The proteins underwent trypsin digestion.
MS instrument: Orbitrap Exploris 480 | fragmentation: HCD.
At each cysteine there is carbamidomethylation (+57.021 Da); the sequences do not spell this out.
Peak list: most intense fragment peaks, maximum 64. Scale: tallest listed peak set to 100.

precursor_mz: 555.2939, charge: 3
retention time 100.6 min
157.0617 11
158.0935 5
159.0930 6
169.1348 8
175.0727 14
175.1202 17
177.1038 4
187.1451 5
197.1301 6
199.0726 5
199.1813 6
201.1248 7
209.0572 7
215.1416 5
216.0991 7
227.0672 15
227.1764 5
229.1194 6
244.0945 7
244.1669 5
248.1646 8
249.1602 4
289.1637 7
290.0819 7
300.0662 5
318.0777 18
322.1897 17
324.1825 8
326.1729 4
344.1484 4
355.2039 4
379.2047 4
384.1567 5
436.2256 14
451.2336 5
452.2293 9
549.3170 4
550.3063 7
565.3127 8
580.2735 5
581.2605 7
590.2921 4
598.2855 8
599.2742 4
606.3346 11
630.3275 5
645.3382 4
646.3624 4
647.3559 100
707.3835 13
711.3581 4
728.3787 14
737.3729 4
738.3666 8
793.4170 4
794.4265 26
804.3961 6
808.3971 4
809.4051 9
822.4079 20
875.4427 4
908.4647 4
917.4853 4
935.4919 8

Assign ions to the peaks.
| m/z | ion |
|---|---|
| 248.1646 | y2 |
| 379.2047 | y3 |
| 436.2256 | y4 |
| 549.3170 | y5 |
| 606.3346 | y6 |
| 707.3835 | y7 |
| 822.4079 | y8 |
| 935.4919 | y9 |
| 244.0945 | b2 |
| 804.3961 | y8-H2O |
| 917.4853 | y9-H2O |
| 227.0672 | b2-NH3 |
| 384.1567 | b4-H2O |
| 598.2855 | b6-H2O |
| 599.2742 | b6-NH3 |
| 216.0991 | a2 |

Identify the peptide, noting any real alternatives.
1) NEGTLTIIDTGIGMTK, 0.99

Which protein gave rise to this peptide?
Heat shock protein 83 (Hsp83, Q9BLC5), residues 80 to 95; it is shared, with other genes numbering 1.

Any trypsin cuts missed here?
No site was missed.

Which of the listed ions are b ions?
b2.

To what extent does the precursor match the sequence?
The expected m/z is 555.2906, making the error +6.0 ppm.